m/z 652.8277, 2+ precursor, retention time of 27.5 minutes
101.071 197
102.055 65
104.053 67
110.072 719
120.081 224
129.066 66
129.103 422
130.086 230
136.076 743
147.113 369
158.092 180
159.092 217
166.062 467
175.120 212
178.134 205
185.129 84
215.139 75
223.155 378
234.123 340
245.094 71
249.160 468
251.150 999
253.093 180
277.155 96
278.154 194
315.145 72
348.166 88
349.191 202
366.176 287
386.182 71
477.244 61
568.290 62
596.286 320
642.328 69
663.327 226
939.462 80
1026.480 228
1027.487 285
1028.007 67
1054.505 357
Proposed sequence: LHDLYWQAMK (99%)
PTMs: none | Monoisotopic mass: 1303.6383 Da | Precursor error: +1.9 ppm | Share of listed intensity explained: 76% | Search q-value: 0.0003 | Protein match: Myb-binding protein 1A (MYBBP1A, Q9BQG0) | Protein's organism: Homo sapiens
Interpreted peaks: 251.15 = b2 | 136.08 = imm(Y) | 110.07 = imm(H) | 249.16 = LY-CO internal | 129.10 = y1-H2O | 223.16 = a2 | 147.11 = y1 | 1054.51 = y8 | 596.29 = y9 2+ | 366.18 = b3 | 1027.49 = b8 | 130.09 = y1-NH3 | 663.33 = y5 | 159.09 = imm(W) | 349.19 = y3 | 101.07 = imm(Q) | 278.15 = y2 | 253.09 = HD internal | 277.16 = LY internal | 348.17 = b3-H2O | 939.46 = y7 | 315.15 = WQ internal | 386.18 = WQA internal | 642.33 = b5 | 104.05 = imm(M) | 477.24 = y4

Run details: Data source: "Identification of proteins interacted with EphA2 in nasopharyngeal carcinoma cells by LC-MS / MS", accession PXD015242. The material is from Homo sapiens. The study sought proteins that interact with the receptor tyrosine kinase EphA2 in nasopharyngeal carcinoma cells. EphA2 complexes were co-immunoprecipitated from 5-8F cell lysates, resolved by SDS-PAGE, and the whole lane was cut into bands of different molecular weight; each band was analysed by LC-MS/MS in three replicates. Conditions of this sample: strain: 5-8F nasopharyngeal carcinoma cell line; material: cell lysate; health: nasopharyngeal carcinoma; extract: anti-EphA2 co-immunoprecipitate, SDS-PAGE in-gel tryptic digest. Proteolytic enzyme: trypsin. The measurements used Q Exactive as the mass spectrometer and HCD for fragmentation.